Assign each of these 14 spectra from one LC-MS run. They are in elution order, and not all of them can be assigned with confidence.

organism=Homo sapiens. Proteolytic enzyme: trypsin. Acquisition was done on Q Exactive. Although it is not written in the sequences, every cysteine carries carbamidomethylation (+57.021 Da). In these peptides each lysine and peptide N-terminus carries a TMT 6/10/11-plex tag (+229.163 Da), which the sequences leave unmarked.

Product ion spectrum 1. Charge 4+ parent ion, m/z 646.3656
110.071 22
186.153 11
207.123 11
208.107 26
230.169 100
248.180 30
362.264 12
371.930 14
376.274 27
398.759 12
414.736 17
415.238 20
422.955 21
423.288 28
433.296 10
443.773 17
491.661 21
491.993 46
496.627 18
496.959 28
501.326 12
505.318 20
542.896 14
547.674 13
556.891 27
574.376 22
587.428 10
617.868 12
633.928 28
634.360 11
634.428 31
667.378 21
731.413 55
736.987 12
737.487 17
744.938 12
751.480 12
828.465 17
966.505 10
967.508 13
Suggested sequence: KKPAPGPHSS(+79.97)PPEEK, 0.85 / KKPAPGPHS(+79.97)SPPEEK, 0.15
Same sequence; the site is what is uncertain.
Chemical formula: C102[13C]16H193N24[15N]4O33P
Peak annotations (best match): 110.071 is immonium H, 230.169 is whole tag, 376.274 is y1, 414.736 is y5 2+, 422.955 is b6 3+, 423.288 is b6 3+ M+1, 505.318 is y2, 556.891 is b4 2+, 587.428 is b1, 633.928 is b6 2+, 634.360 is y3, 634.428 is b6 2+ M+1, 731.413 is y4, 828.465 is y5

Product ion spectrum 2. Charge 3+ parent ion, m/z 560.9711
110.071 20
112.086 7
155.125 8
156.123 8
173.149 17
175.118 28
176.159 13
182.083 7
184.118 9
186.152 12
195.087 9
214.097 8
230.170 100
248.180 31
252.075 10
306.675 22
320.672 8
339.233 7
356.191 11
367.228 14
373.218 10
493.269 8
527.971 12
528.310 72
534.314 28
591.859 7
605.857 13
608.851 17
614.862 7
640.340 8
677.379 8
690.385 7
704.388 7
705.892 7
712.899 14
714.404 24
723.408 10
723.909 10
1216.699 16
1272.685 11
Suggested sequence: HGS(+79.97)FVNKPTR, 0.99
Chemical formula: C66[13C]8H120N19[15N]2O21P
Peak annotations: 110.071 is immonium H, 112.086 is immonium R-NH3, 175.118 is y1, 184.118 is b1 2+, 230.170 is whole tag, 320.672 is b4-H3PO4 2+, 339.233 is a1, 356.191 is y3-NH3, 367.228 is b1, 373.218 is y3, 493.269 is b3-H3PO4, 528.310 is parent-H3PO4 3+, 605.857 is b7-H3PO4 2+, 608.851 is y9-H3PO4 2+, 640.340 is b4-H3PO4, 1216.699 is y9-H3PO4

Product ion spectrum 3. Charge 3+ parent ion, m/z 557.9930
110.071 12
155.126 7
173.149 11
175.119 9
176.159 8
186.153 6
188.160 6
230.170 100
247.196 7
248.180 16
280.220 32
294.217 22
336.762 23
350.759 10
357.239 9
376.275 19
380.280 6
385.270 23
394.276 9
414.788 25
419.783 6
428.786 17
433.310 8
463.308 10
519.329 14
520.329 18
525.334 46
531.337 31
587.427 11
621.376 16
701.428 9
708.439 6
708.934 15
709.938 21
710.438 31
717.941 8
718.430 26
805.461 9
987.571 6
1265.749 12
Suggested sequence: KIS(+79.97)SPTGSK, 0.75 / KISS(+79.97)PTGSK, 0.25
Same sequence; the site is what is uncertain.
Peak annotations (best match): 230.170 is whole tag, 294.217 is b1 2+, 350.759 is b2 2+, 376.275 is y1, 385.270 is b3-H3PO4 2+, 428.786 is b4-H3PO4 2+, 463.308 is y2, 520.329 is y3, 525.334 is parent-H3PO4 3+, 587.427 is b1, 621.376 is y4, 718.430 is y5, 805.461 is y6, 987.571 is y8-H3PO4

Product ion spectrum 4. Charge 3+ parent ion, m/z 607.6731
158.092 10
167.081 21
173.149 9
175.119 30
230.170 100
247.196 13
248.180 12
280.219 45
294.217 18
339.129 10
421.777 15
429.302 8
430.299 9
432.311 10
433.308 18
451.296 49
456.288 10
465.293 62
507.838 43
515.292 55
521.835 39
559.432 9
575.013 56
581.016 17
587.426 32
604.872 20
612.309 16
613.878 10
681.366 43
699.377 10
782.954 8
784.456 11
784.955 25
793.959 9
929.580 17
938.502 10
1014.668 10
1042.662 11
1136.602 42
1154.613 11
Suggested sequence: KPTGSLPS(+79.97)PSGVR, 0.99
Chemical formula: C71[13C]8H136N19[15N]2O25P
Peak annotations: 158.092 is y1-NH3, 175.119 is y1, 230.170 is whole tag, 294.217 is b1 2+, 421.777 is b4 2+, 456.288 is b5-H2O 2+, 465.293 is b5 2+, 515.292 is y5, 521.835 is b6 2+, 559.432 is a1, 575.013 is parent-H3PO4 3+, 587.426 is b1, 604.872 is b8-H3PO4 2+, 681.366 is y7-H3PO4, 929.580 is b5, 938.502 is y10-H3PO4, 1014.668 is a6, 1042.662 is b6, 1136.602 is y12-H3PO4

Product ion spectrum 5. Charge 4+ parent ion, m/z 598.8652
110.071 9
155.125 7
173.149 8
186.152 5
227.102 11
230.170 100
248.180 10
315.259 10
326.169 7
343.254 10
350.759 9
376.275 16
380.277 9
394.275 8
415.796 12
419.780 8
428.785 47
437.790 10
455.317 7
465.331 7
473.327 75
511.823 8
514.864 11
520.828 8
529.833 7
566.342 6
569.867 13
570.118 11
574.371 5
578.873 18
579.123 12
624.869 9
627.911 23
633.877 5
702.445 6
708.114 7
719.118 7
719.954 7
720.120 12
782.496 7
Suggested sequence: IKSS(+79.97)PSPEVVKPK, 0.90 / IKSSPS(+79.97)PEVVKPK, 0.05
Same sequence; the site is what is uncertain.
Chemical formula: C95[13C]16H191N20[15N]4O30P
Peak annotations (best match): 227.102 is internal PE, 230.170 is whole tag, 315.259 is a1, 326.169 is internal PEV, 343.254 is b1, 350.759 is b2 2+, 376.275 is y1, 394.275 is b3 2+, 415.796 is y3 2+, 428.785 is b4-H3PO4 2+, 455.317 is y2-H2O, 465.331 is y4 2+, 473.327 is y2, 514.864 is y5 2+, 520.828 is b6-H3PO4 2+, 574.371 is parent-H3PO4 4+, 627.911 is y7 2+, 633.877 is b8-H3PO4 2+, 719.954 is y9 2+, 782.496 is internal PEVVK

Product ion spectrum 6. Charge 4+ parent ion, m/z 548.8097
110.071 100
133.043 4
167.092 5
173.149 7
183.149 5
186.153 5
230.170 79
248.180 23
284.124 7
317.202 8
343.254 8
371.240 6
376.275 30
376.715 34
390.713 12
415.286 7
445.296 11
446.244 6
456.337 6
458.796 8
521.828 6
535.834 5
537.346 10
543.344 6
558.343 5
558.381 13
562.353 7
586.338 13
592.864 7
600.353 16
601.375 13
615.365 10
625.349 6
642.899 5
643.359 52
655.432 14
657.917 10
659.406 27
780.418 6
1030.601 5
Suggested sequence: SLSS(+79.97)GHLQGKPWK, 0.50 / SLS(+79.97)SGHLQGKPWK, 0.45
Same sequence; the site is what is uncertain.
Peak annotations (best match): 110.071 is immonium H, 230.170 is whole tag, 317.202 is b1, 376.275 is y1, 390.713 is b6-H3PO4 2+, 415.286 is internal GK, 537.346 is y5 2+, 543.344 is internal QGK, 562.353 is y2, 586.338 is b4-H3PO4, 592.864 is y6-NH3 2+, 601.375 is y6 2+, 643.359 is b5-H3PO4, 657.917 is y7 2+, 659.406 is y3, 780.418 is b6-H3PO4

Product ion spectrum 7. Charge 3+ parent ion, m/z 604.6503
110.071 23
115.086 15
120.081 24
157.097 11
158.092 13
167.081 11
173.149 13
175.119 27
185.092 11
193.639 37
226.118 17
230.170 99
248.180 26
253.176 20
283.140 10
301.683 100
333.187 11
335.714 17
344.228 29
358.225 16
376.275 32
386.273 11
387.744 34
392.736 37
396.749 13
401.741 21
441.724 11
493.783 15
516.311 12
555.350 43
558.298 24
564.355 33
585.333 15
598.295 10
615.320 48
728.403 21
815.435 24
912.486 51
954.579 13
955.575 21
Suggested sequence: RFS(+79.97)LSPSLGPQASR, 0.95
Chemical formula: C73[13C]4H128N22[15N]O25P
Peak annotations: 120.081 is immonium F, 157.097 is internal SP-CO, 158.092 is y1-NH3, 167.081 is internal SP-H2O, 175.119 is y1, 185.092 is internal SP, 193.639 is b1 2+, 226.118 is internal PQ, 230.170 is whole tag, 283.140 is internal GPQ, 301.683 is b3-H3PO4 2+, 333.187 is y3, 358.225 is b4-H3PO4 2+, 386.273 is b1, 401.741 is b5-H3PO4 2+, 441.724 is b5-H2O 2+, 493.783 is b7-H3PO4 2+, 516.311 is b2-NH3, 558.298 is y5, 598.295 is y6-NH3, 615.320 is y6, 728.403 is y7, 815.435 is y8, 912.486 is y9

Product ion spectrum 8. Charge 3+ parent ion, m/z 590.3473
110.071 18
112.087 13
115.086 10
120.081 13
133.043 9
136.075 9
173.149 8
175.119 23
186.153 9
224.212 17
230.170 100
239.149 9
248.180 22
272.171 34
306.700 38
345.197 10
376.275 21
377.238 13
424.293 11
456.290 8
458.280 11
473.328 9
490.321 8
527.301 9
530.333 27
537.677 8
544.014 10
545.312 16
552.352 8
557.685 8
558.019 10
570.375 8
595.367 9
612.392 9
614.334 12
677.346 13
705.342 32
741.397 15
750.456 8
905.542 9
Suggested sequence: FLKPDVRLS(+79.97)R, 0.99
Chemical formula: C72[13C]8H136N19[15N]2O21P
Peak annotations: 112.087 is immonium R-NH3, 120.081 is immonium F, 175.119 is y1, 230.170 is whole tag, 306.700 is y5-H3PO4 2+, 377.238 is b1, 424.293 is b3 2+, 490.321 is b2, 530.333 is b5 2+, 557.685 is parent-H3PO4 3+, 558.019 is parent-H3PO4 3+ M+1, 612.392 is y5-H3PO4

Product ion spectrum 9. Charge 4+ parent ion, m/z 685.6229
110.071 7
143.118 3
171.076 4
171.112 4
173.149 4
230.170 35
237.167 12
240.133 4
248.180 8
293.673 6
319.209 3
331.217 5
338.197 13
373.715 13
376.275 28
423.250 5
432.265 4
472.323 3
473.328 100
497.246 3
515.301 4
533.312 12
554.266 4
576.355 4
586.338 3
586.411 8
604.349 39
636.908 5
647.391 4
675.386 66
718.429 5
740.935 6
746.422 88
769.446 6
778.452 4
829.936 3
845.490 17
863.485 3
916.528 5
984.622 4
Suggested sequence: TTTAAAVASTGPSSRS(+79.97)PSTLLPK, 0.55 / TTTAAAVASTGPS(+79.97)SRSPSTLLPK, 0.15 / TTTAAAVASTGPSS(+79.97)RSPSTLLPK, 0.15
Same sequence; the site is what is uncertain.
Peak annotations (best match): 143.118 is internal AV-CO, 171.112 is internal AV, 230.170 is whole tag, 237.167 is y2 2+, 331.217 is b1, 376.275 is y1, 432.265 is b2, 473.328 is y2, 515.301 is b3-H2O, 533.312 is b3, 576.355 is a4, 586.338 is b4-H2O, 586.411 is y3, 604.349 is b4, 647.391 is a5, 675.386 is b5, 718.429 is a6, 740.935 is y12-H3PO4 2+, 746.422 is b6, 769.446 is y13-H3PO4 2+, 845.490 is b7, 863.485 is y15-H3PO4 2+, 916.528 is b8, 984.622 is y7

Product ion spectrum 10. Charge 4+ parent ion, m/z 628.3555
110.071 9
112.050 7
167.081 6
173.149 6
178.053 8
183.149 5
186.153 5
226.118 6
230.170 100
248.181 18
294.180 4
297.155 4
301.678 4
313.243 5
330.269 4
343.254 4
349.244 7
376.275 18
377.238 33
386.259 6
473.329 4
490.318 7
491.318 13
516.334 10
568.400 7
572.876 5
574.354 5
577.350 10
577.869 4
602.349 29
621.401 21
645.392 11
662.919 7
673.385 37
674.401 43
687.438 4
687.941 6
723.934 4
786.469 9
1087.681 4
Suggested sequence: FPQALTSNT(+79.97)PLKPSNK, 0.85 / FPQALTS(+79.97)NTPLKPSNK, 0.05
Same sequence; the site is what is uncertain.
Chemical formula: C102[13C]12H188N24[15N]3O33P
Peak annotations (best match): 226.118 is internal PQ, 230.170 is whole tag, 297.155 is internal PQA, 349.244 is a1, 376.275 is y1, 377.238 is b1, 490.318 is y2, 516.334 is y5 2+, 568.400 is internal PLK, 572.876 is y6 2+, 574.354 is a3, 577.350 is y3, 602.349 is b3, 621.401 is y7 2+, 645.392 is a4, 662.919 is y8-H3PO4 2+, 673.385 is b4, 674.401 is y4, 786.469 is b5

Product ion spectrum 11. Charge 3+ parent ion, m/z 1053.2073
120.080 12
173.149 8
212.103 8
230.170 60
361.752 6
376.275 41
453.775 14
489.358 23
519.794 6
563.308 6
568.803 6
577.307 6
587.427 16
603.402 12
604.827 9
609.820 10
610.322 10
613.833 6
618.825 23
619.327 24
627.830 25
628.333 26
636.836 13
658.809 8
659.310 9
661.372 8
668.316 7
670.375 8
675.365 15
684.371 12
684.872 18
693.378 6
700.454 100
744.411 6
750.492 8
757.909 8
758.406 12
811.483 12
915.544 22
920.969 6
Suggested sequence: KYSS(+79.97)CSTIFLDDSTVSQPNLK, 0.60 / KYS(+79.97)SCSTIFLDDSTVSQPNLK, 0.35
Same sequence; the site is what is uncertain.
Peak annotations (best match): 120.080 is immonium F, 212.103 is internal PN, 230.170 is whole tag, 376.275 is y1, 453.775 is b4-H3PO4 2+, 489.358 is y2, 577.307 is b6-H3PO4 2+, 587.427 is b1, 603.402 is y3, 627.830 is b7-H3PO4 2+, 628.333 is b7-H3PO4 2+ M+1, 684.371 is b8-H3PO4 2+, 684.872 is b8-H3PO4 2+ M+1, 700.454 is y4, 750.492 is b2, 757.909 is b9-H3PO4 2+, 758.406 is b9-H3PO4 2+ M+1, 811.483 is y5-NH3, 915.544 is y6

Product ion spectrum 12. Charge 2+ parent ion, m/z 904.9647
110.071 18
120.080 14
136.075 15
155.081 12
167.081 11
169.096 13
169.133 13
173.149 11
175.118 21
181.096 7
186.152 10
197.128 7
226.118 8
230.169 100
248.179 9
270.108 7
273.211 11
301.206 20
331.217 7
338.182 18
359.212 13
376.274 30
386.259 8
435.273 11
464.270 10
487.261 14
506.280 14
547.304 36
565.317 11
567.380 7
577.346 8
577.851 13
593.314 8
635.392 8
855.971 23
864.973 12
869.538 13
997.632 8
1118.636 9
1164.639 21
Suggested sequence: EFSPFGS(+79.97)ITSAK, 0.80
Peak annotations: 120.080 is immonium F, 230.169 is whole tag, 331.217 is a1, 359.212 is b1, 376.274 is y1, 506.280 is b2, 565.317 is a3, 593.314 is b3, 635.392 is y4, 855.971 is parent-H3PO4 2+, 1118.636 is y9-H3PO4

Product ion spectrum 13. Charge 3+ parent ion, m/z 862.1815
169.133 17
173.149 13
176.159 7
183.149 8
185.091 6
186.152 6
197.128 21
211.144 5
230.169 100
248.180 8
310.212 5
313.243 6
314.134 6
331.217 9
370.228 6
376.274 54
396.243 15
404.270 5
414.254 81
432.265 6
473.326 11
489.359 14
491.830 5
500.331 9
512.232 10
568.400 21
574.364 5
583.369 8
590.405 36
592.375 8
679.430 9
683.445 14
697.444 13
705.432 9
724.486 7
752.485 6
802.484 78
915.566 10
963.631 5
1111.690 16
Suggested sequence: TTPLKPS(+79.97)PLPVIPDTIK, 0.95
Chemical formula: C109[13C]12H206N22[15N]3O33P
Peak annotations: 169.133 is internal PV-CO, 183.149 is internal PL-CO, 197.128 is internal PV, 211.144 is internal PL, 230.169 is whole tag, 310.212 is internal LPV, 314.134 is internal PDT, 331.217 is b1, 376.274 is y1, 404.270 is a2, 414.254 is b2-H2O, 432.265 is b2, 489.359 is y2, 500.331 is b5 2+, 568.400 is internal PLK, 583.369 is b7-H3PO4 2+, 590.405 is y3, 705.432 is y4, 802.484 is y5, 915.566 is y6, 1111.690 is y8

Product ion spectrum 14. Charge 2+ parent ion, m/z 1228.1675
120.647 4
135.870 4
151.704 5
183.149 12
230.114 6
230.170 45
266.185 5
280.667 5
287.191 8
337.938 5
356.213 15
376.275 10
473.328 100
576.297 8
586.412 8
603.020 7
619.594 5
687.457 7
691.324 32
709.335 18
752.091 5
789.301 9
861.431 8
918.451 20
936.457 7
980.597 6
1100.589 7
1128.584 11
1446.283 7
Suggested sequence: GS(+79.97)YGDLGGPIITTQVTIPK, 0.99
Chemical formula: C102[13C]8H182N23[15N]2O35P
Peak annotations: 230.114 is internal TQ, 230.170 is whole tag, 287.191 is b1, 356.213 is b2-H3PO4, 376.275 is y1, 473.328 is y2, 576.297 is b4-H3PO4, 586.412 is y3, 687.457 is y4, 691.324 is b5-H3PO4, 789.301 is b5, 861.431 is b7-H3PO4, 918.451 is b8-H3PO4, 1128.584 is b10-H3PO4